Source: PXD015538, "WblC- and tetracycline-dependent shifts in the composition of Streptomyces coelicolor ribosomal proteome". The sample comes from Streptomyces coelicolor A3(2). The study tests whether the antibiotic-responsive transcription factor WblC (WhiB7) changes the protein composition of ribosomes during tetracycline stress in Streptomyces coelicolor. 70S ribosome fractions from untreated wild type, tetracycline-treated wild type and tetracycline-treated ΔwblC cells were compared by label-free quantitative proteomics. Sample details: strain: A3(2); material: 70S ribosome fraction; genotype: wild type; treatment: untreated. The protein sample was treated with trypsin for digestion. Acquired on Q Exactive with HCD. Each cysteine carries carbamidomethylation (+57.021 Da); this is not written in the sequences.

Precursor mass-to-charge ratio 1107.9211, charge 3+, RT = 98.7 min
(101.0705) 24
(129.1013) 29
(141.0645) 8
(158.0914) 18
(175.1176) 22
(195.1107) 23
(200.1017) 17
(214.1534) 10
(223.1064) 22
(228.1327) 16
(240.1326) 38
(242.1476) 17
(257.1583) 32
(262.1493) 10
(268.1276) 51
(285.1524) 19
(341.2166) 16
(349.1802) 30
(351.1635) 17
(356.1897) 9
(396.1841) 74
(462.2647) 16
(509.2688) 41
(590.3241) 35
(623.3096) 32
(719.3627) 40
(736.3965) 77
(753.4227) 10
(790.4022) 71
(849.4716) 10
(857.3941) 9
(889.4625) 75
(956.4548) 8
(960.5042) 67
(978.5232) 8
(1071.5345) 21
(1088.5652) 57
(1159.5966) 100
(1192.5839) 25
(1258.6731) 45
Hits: not identified